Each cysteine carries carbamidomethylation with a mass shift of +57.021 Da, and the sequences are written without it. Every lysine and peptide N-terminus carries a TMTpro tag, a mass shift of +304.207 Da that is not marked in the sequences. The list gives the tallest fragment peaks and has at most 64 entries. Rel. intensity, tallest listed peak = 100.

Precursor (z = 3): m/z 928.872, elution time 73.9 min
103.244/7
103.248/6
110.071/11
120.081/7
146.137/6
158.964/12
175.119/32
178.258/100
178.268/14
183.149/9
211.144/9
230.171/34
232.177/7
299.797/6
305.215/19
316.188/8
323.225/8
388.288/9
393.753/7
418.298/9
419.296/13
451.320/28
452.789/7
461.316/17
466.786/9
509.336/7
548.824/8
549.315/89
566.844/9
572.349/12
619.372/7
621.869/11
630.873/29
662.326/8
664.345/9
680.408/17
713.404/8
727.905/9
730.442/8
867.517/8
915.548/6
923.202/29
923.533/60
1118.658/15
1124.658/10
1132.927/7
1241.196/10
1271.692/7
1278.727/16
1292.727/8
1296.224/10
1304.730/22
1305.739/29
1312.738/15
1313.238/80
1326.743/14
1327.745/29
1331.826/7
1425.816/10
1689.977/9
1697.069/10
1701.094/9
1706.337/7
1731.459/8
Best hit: RQPVFISQVVTEKDFLNR
Confidence: 99%
Other candidates: none close
PTMs: only the fixed ones
Molecular formula: C114[13C]14H208N30[15N]4O34
Monoisotopic mass: 2783.5943 Da
Intensity explained: 41%
Taxon: Mus musculus
Residues whose order the peaks leave open: Q2-F5, I6-S7, T11-E12, F15-N17
Assigned peaks: imm F = 120.08, y1 = 175.12, intact tag = 305.22, b1 = 461.32, b5++ = 466.79, y6++ = 548.82, y4 = 549.32, b7++ = 566.84, b2-NH3 = 572.35, b8-H2O++ = 621.87, b8++ = 630.87, y5 = 664.35, b9++ = 680.41, y9++ = 713.40, precursor-NH3+++ = 923.20, precursor-NH3+++ M+1 = 923.53, b14++ = 1118.66, b17++ = 1305.74, y8 = 1326.74, y9 = 1425.82

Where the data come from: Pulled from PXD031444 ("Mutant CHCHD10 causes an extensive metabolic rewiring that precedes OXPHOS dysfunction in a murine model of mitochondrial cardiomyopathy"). The analysed material came from Mus musculus. The sample: material: heart. The digesting enzyme was trypsin. Note that the data were acquired on Orbitrap Fusion Lumos with HCD fragmentation.